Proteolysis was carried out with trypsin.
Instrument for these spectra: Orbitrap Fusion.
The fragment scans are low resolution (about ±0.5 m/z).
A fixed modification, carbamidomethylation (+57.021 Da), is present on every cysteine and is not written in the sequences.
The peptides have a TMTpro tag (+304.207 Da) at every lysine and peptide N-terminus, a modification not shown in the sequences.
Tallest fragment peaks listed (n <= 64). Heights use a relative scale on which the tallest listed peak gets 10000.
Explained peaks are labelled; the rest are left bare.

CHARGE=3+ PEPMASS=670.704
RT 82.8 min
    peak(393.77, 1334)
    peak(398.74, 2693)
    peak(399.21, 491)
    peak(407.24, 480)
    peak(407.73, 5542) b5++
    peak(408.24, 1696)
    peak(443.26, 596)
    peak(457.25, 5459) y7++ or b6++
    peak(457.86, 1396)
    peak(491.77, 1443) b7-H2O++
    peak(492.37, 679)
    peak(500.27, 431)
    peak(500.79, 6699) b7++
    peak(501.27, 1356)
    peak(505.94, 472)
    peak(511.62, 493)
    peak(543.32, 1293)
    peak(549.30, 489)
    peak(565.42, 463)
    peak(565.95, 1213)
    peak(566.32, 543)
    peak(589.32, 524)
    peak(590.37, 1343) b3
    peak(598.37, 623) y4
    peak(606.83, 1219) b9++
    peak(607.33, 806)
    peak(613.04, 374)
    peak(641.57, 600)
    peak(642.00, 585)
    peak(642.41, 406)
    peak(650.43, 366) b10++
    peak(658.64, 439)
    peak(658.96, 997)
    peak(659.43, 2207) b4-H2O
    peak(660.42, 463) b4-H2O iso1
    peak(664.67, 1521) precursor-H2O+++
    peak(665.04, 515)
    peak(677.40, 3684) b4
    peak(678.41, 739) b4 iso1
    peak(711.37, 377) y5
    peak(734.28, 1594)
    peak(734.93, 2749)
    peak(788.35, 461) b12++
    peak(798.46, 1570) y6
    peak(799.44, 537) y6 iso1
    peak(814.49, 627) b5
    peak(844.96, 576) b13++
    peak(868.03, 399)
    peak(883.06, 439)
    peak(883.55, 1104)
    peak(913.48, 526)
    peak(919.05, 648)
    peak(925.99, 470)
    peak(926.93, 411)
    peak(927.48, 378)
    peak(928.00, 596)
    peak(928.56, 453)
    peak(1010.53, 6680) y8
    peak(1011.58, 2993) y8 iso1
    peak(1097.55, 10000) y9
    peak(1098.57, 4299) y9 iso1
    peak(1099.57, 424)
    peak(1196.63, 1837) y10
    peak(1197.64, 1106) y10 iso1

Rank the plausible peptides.
ATISHVSPDSLYLFR
Estimated probability: 99%

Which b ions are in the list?
b3, b4, b5, b7, b9, b10, b12 and b13.